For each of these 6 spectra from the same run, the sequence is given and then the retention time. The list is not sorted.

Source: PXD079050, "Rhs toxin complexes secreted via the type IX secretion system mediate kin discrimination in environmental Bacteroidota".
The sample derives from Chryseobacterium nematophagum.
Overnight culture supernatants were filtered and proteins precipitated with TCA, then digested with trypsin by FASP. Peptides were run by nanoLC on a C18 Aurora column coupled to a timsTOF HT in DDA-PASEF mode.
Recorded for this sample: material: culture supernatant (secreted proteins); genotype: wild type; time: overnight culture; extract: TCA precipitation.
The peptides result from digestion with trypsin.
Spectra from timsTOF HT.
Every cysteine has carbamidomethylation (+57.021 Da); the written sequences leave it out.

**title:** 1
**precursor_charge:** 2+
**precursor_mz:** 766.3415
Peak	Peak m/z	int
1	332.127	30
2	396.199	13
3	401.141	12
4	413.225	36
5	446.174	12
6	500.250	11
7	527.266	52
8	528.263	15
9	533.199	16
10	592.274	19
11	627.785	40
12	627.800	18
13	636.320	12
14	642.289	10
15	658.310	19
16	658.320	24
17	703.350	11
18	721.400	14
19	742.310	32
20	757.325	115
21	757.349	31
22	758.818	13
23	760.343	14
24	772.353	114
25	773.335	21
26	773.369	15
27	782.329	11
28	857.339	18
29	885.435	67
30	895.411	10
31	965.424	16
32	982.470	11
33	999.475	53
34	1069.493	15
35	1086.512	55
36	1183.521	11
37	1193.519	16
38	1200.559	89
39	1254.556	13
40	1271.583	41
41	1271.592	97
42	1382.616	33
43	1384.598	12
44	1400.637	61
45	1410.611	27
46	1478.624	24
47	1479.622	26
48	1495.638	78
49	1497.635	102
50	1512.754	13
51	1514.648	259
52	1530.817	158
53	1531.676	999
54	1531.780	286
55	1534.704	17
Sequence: MEANSNLNMNHTR
Match probability: 99%
Other candidates: none in contention
Peak annotations: 413.225 is y3+ | 527.266 is y4+ | 658.310 is y5+ | 772.353 is y6+ | 885.435 is y7+ | 999.475 is y8+ | 500.250 is y8++ | 1086.512 is y9+ | 1200.559 is y10+ | 1271.592 is y11+ | 1400.637 is y12+ | 332.127 is b3+ | 446.174 is b4+ | 533.199 is b5+ | 760.343 is b7+ | 396.199 is y3-NH3+ | 982.470 is y8-NH3+ | 1069.493 is y9-NH3+ | 1183.521 is y10-NH3+ | 592.274 is y10-NH3++ | 1254.556 is y11-NH3+ | 627.785 is y11-NH3++ | 1382.616 is y12-H2O+ | 742.310 is b7-H2O+ | 857.339 is b8-NH3+ | 757.325 is prec-H2O++ | 1531.676 is prec+
Elution time: 21.0 minutes

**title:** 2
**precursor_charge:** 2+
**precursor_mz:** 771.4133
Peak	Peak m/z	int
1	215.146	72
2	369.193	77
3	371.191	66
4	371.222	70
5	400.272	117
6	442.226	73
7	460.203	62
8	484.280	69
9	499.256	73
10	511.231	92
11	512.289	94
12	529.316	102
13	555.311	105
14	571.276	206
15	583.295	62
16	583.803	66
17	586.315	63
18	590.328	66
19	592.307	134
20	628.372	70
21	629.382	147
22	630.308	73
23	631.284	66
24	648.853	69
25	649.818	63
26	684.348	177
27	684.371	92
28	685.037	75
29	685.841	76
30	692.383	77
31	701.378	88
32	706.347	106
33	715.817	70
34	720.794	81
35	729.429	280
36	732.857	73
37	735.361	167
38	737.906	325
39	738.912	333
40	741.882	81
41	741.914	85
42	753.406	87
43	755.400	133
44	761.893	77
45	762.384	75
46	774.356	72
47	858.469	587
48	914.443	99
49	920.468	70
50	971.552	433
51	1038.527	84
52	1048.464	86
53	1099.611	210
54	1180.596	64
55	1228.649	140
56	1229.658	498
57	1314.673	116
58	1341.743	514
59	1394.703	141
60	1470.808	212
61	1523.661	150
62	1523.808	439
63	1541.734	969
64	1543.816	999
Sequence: AELEQLETVERPK
Match probability: 99%
Other candidates: none in contention
Peak annotations: 400.272 is y3+ | 529.316 is y4+ | 628.372 is y5+ | 729.429 is y6+ | 858.469 is y7+ | 971.552 is y8+ | 1099.611 is y9+ | 1228.649 is y10+ | 1341.743 is y11+ | 1470.808 is y12+ | 571.276 is b5+ | 684.348 is b6+ | 914.443 is b8+ | 512.289 is y4-NH3+ | 371.191 is internal-LEQ | 484.280 is internal-LEQL
Elution time: 30.8 minutes

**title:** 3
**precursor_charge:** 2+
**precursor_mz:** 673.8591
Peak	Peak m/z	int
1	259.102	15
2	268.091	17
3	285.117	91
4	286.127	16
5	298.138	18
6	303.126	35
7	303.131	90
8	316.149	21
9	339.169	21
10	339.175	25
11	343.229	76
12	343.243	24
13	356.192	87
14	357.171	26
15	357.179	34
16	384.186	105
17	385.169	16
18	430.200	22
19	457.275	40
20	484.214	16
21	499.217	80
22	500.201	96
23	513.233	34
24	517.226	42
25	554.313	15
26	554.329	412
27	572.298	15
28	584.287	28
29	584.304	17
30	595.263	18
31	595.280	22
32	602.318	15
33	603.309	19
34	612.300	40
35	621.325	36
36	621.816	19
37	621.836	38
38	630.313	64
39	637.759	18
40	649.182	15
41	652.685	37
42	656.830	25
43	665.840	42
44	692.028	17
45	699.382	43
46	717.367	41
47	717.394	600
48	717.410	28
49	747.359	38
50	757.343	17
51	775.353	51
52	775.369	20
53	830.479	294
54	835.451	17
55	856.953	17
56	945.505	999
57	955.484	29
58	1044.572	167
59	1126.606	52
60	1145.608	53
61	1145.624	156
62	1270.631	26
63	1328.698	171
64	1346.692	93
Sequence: SNTVDIYPNPVK
Match probability: 99%
Other candidates: none in contention
Peak annotations: 457.275 is y4+ | 554.329 is y5+ | 717.394 is y6+ | 830.479 is y7+ | 945.505 is y8+ | 1044.572 is y9+ | 1145.624 is y10+ | 303.131 is b3+ | 517.226 is b5+ | 630.313 is b6+ | 621.325 is y11-H2O++ | 621.816 is y11-NH3++ | 285.117 is b3-H2O+ | 384.186 is b4-H2O+ | 385.169 is b4-NH3+ | 499.217 is b5-H2O+ | 500.201 is b5-NH3+ | 612.300 is b6-H2O+ | 775.369 is b7-H2O+ | 602.318 is a6+ | 1346.692 is prec+ | 298.138 is internal-TVD-H2O | 316.149 is internal-TVD
Elution time: 32.6 minutes

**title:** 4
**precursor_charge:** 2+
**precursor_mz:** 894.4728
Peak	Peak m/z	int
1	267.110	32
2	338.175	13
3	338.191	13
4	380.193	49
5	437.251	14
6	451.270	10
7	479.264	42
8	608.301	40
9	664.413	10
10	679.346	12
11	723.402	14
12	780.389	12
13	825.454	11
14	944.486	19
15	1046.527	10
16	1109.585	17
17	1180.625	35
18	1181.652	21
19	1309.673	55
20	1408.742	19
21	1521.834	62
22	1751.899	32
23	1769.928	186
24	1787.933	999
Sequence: EHLVEATNTEVKVYR
Match probability: 99%
Other candidates: none in contention
Peak annotations: 437.251 is y3+ | 664.413 is y5+ | 1109.585 is y9+ | 1180.625 is y10+ | 1309.673 is y11+ | 1408.742 is y12+ | 1521.834 is y13+ | 267.110 is b2+ | 380.193 is b3+ | 479.264 is b4+ | 608.301 is b5+ | 679.346 is b6+ | 780.389 is b7+ | 1787.933 is prec+
Elution time: 38.6 minutes

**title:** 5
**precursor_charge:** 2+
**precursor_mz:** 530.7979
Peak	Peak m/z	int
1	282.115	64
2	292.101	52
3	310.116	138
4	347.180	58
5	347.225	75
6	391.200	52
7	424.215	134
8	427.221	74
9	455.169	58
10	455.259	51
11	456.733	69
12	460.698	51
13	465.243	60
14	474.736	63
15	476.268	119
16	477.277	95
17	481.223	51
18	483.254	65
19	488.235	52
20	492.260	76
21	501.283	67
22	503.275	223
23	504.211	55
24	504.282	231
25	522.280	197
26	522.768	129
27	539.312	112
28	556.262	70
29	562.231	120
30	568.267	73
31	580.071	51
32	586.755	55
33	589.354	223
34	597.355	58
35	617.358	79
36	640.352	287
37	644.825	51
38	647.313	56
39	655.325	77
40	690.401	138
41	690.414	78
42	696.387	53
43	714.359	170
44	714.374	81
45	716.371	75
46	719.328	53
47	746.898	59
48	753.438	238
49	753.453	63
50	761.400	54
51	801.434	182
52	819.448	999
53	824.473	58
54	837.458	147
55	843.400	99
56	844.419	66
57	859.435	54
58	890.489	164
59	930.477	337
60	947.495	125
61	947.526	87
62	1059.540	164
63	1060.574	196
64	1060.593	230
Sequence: LQETIETVK
Match probability: 99%
Other candidates: none in contention
Peak annotations: 347.225 is y3+ | 476.268 is y4+ | 589.354 is y5+ | 690.401 is y6+ | 819.448 is y7+ | 947.495 is y8+ | 714.374 is b6+ | 801.434 is y7-H2O+ | 930.477 is y8-NH3+ | 465.243 is y8-H2O++ | 522.280 is prec-NH3++
Elution time: 26.5 minutes

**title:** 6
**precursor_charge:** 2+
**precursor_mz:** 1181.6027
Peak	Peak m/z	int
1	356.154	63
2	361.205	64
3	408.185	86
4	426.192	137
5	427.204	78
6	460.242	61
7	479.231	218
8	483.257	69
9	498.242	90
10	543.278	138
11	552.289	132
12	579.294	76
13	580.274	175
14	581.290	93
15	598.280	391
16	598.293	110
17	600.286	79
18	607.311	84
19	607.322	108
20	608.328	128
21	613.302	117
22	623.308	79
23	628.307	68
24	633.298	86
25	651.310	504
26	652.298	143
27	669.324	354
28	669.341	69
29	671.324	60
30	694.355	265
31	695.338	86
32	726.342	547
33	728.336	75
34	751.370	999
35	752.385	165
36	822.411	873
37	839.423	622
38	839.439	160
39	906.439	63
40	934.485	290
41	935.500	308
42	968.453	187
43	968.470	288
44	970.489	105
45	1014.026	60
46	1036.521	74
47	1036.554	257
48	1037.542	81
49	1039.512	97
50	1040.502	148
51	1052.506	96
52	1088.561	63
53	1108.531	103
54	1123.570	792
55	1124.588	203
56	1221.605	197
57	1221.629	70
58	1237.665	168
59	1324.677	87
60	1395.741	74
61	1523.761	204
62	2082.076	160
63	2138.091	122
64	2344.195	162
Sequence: [Gln->pyro-Glu]-QLGGSATAGLEASISTLAGSFDAVR
Match probability: 99%
Other candidates: none in contention
Peak annotations: 607.322 is y5+ | 694.355 is y6+ | 751.370 is y7+ | 822.411 is y8+ | 935.500 is y9+ | 1036.554 is y10+ | 1123.570 is y11+ | 1523.761 is y15+ | 2138.091 is y23+ | 426.192 is b5+ | 598.280 is b7+ | 669.324 is b8+ | 726.342 is b9+ | 839.423 is b10+ | 968.470 is b11+ | 1039.512 is b12+ | 408.185 is b5-H2O+ | 479.231 is b6-H2O+ | 580.274 is b7-H2O+ | 651.310 is b8-H2O+ | 652.298 is b8-NH3+ | 1108.531 is b13-H2O+ | 1221.605 is b14-H2O+
Elution time: 69.1 minutes